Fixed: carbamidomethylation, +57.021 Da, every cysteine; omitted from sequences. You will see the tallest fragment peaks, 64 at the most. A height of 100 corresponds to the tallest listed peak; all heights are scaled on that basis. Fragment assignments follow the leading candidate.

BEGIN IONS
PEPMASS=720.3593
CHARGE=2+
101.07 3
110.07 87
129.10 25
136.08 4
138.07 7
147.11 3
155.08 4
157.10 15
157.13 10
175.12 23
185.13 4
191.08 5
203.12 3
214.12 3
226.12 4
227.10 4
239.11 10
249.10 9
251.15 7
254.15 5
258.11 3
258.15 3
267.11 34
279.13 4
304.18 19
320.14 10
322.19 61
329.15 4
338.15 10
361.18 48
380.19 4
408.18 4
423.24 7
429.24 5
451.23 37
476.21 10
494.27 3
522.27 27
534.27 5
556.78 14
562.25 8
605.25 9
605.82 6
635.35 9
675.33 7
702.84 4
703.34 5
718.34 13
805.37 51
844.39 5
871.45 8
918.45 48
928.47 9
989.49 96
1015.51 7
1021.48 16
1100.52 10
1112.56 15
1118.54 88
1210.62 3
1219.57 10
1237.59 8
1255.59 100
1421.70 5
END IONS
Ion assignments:
- 175.12: y1
- 361.18: y3
- 476.21: y4
- 605.25: y5
- 718.34: y6
- 805.37: y7
- 918.45: y8
- 989.49: y9
- 1118.54: y10
- 1255.59: y11
- 185.13: b2
- 322.19: b3
- 451.23: b4
- 522.27: b5
- 635.35: b6
- 1100.52: y10-H2O
- 1237.59: y11-H2O
- 304.18: b3-H2O
- 157.13: a2
- 423.24: a4
- 494.27: a5
- 239.11: internal HE-CO
- 249.10: internal HE-H2O
- 251.15: internal LH
- 267.11: internal HE
- 320.14: internal HEA-H2O
- 338.15: internal HEA
- 380.19: internal LHE
- 110.07: H immonium
Likeliest peptide: ALHEALSLEDGER
Match probability: 99%
Runners-up: none
Modified residues: none
Calculated mass: 1438.7052 Da
Error: -0.8 ppm
Intensity explained: 78%
From protein: Trehalose-phosphate synthase (otsA, A0ABY3Z2D3)
Protein's organism: Streptomyces rimosus
Observed mass: 1438.704 Da
Order not shown by the fragments: A1-L2, G11-E12

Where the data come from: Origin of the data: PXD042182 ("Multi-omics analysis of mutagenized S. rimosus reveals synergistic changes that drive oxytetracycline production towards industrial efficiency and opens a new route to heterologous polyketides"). The sample was obtained from Streptomyces rimosus subsp. rimosus. The sample: material: cells. Enzymatic digestion was performed using trypsin. The mass spectrometer was Q Exactive HF. These are deconvoluted peaks, so an ion of higher charge, the precursor included, can appear at its 1+ m/z.